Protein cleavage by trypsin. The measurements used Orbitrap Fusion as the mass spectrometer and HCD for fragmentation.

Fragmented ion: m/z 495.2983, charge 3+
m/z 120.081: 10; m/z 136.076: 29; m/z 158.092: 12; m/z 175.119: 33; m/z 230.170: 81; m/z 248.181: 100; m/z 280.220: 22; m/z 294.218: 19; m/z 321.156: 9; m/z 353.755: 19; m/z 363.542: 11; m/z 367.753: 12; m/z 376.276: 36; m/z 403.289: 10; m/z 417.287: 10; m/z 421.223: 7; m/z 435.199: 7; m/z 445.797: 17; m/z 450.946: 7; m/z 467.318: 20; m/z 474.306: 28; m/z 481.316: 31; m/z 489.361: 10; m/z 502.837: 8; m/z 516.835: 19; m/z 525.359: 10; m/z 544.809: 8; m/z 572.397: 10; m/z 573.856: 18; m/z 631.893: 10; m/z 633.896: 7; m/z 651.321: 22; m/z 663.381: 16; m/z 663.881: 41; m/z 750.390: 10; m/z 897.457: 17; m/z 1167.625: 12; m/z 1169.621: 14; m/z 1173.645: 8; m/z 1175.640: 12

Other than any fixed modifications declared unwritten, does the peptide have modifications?
Yes. On the peptide: a TMT 6/10/11-plex tag on the N-terminus and a TMT 6/10/11-plex tag on K1.

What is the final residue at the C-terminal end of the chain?
R (arginine).

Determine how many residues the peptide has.
9 residues in total.

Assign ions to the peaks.
175.119 y1, 651.321 y6, 750.390 y7, 897.457 y8, 294.218 b1²⁺, 367.753 b2²⁺, 417.287 b3²⁺, 445.797 b4²⁺, 481.316 b5²⁺, 516.835 b6²⁺, 573.856 b7²⁺, 158.092 y1-NH3, 321.156 y2-NH3, 435.199 y3-NH3, 120.081 imm(F), 136.076 imm(Y), 230.170 whole tag

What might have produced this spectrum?
[+229.1629]-K[+229.1629]FVGAANYR - secure, 99%

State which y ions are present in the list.
y1, y6, y7 and y8.